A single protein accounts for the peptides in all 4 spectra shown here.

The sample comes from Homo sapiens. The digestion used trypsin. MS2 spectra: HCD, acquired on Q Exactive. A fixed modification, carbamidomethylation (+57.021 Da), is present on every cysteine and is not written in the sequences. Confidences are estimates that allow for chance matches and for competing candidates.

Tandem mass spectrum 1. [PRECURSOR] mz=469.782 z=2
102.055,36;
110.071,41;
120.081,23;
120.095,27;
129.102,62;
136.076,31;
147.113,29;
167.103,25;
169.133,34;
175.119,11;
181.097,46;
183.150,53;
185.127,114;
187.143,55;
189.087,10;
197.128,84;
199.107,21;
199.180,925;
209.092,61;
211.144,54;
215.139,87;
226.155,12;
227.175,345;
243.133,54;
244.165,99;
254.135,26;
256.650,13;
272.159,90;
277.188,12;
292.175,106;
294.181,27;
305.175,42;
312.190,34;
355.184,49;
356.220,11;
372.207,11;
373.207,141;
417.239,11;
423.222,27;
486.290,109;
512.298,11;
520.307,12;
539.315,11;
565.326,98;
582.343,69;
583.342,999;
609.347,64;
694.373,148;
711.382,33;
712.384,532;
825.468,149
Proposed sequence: IIEPLTSR(+10), probability 99%
Annotation:
ion	m/z
immonium E	102.055
internal-PL-CO	183.150
y1	185.127
internal-LT-CO	187.143
internal-TS	189.087
internal-LT-H2O	197.128
a2	199.180
internal-PL	211.144
internal-LT	215.139
b2	227.175
internal-IE	243.133
y2	272.159
y5²⁺	292.175
internal-PLT-H2O	294.181
internal-PLT	312.190
b3	356.220
y3	373.207
y4	486.290
y5	583.342
y6-H2O	694.373
y6	712.384
y7	825.468

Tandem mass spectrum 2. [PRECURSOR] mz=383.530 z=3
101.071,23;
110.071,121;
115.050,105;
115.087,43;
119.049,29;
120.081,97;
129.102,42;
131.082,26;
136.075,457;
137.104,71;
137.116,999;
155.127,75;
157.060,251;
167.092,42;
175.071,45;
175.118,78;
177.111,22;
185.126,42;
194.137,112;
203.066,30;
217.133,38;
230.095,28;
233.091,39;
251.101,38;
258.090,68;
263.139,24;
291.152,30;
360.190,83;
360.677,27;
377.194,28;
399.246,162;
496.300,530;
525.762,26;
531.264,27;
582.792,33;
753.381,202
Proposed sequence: SDGK(+8)PCPPFK(+8), probability 99%
Annotation:
ion	m/z
immonium F	120.081
y1-H2O	137.116
y1	155.127
a2	175.071
b2	203.066
y6²⁺	377.194
y3	399.246
y4	496.300
y6	753.381

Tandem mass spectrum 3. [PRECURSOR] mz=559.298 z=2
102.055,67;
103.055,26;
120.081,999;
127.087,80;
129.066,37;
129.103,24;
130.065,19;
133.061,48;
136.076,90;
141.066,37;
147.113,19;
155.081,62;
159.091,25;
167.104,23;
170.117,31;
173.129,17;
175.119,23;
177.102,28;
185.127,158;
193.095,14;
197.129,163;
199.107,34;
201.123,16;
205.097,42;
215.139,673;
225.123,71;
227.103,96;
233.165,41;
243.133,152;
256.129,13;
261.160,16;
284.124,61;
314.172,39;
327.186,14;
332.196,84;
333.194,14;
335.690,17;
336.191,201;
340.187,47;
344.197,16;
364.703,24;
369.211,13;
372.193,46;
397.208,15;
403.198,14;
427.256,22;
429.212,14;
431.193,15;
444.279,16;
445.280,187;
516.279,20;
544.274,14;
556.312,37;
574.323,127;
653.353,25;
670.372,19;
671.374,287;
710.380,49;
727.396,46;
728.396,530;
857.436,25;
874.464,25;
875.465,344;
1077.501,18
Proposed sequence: ELFGPELFR(+10), probability 99%
Annotation:
ion	m/z
a1	102.055
immonium F	120.081
internal-GP-CO	127.087
internal-GP	155.081
internal-FG-CO	177.102
y1	185.127
internal-PE-CO	199.107
internal-FG	205.097
a2	215.139
b2-H2O	225.123
internal-PE	227.103
internal-LF-CO	233.165
b2	243.133
internal-LF	261.160
internal-GPE	284.124
y5-H2O²⁺	327.186
y2	332.196
y5²⁺	336.191
internal-PEL	340.187
y6²⁺	364.703
b3-H2O	372.193
internal-GPEL	397.208
b4-H2O	429.212
internal-FGPE	431.193
y3	445.280
a5	516.279
b5	544.274
y4-H2O	556.312
y4	574.323
y5	671.374
y6-H2O	710.380
y6	728.396
y7	875.465

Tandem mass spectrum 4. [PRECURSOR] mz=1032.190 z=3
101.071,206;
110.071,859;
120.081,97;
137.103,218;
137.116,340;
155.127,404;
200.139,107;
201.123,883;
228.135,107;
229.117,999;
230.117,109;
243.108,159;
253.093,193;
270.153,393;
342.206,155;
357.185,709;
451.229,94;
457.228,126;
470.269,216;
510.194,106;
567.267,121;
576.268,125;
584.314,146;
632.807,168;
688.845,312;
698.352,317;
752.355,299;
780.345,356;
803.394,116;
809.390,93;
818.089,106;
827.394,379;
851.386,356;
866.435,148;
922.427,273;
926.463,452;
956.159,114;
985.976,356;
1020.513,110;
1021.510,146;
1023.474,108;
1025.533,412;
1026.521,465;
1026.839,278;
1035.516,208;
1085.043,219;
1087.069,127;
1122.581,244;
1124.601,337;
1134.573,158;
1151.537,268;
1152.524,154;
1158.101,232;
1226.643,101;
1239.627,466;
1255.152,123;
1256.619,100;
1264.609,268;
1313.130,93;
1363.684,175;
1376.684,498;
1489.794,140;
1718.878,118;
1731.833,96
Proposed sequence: DLIDEGHAATQLVNQLHDVVVENNLSDK(+8), probability 99%
Annotation:
ion	m/z
immonium Q	101.071
immonium H	110.071
y1-H2O	137.116
y1	155.127
internal-NL-CO	200.139
a2	201.123
internal-NL	228.135
b2	229.117
internal-NQ	243.108
internal-HD	253.093
y2	270.153
b3	342.206
y3	357.185
internal-HDVV	451.229
b4	457.228
y4	470.269
b11-H2O²⁺	567.267
b11²⁺	576.268
y5	584.314
b12²⁺	632.807
y12²⁺	688.845
y6	698.352
a7	752.355
b7	780.345
b15²⁺	803.394
y7-H2O	809.390
y7	827.394
b8	851.386
y15²⁺	866.435
b9	922.427
y8	926.463
b18²⁺	985.976
b10	1023.474
y9	1025.533
precursor-NH3³⁺	1026.521
b19²⁺	1035.516
b20²⁺	1085.043
y19²⁺	1087.069
y20²⁺	1122.581
y10	1124.601
b21²⁺	1134.573
b11	1151.537
y21²⁺	1158.101
y22²⁺	1226.643
y11	1239.627
y23²⁺	1255.152
b12	1264.609
b24²⁺	1313.130
b13	1363.684
y12	1376.684
b16	1718.878

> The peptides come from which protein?
Replication factor C subunit 4 (RFC4, P35249).

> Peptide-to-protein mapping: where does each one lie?
ELFGPELFR (94-102), SDGKPCPPFK (136-145), IIEPLTSR (186-193), DLIDEGHAATQLVNQLHDVVVENNLSDK (295-322).

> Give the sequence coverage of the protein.
Residue count: 55 covered of 363 total (15%).